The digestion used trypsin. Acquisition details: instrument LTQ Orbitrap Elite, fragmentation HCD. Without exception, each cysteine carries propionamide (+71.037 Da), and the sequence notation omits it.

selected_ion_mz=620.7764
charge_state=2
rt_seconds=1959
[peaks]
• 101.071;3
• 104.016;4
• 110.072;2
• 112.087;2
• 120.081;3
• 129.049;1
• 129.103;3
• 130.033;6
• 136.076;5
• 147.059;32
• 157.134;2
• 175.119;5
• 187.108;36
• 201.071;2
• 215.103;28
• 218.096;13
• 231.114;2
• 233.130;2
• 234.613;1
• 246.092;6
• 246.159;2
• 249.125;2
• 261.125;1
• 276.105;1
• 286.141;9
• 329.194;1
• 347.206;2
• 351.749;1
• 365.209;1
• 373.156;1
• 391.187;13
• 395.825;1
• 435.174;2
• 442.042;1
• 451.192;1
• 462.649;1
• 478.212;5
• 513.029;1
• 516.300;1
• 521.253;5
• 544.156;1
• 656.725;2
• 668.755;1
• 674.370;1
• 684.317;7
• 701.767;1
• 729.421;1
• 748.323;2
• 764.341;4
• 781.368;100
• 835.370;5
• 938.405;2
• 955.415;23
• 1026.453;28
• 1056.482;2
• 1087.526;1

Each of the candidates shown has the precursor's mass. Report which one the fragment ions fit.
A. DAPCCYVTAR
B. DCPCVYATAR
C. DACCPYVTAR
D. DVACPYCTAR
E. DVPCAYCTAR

D. Per candidate, the matched b and y ions number 3 for A, 3 for B, 3 for C, 12 for D and 7 for E.

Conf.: secure, 99%
What each peak is:
m/z 175.119: y1
m/z 246.159: y2
m/z 347.206: y3
m/z 521.253: y4
m/z 684.317: y5
m/z 781.368: y6
m/z 391.187: y6 2+
m/z 955.415: y7
m/z 478.212: y7 2+
m/z 1026.453: y8
m/z 215.103: b2
m/z 286.141: b3
m/z 329.194: y3-H2O
m/z 764.341: y6-NH3
m/z 187.108: a2
m/z 218.096: int AC-CO
m/z 233.130: int PY-CO
m/z 246.092: int AC
m/z 261.125: int PY
m/z 435.174: int CPY
m/z 112.087: imm R-NH3
m/z 136.076: imm Y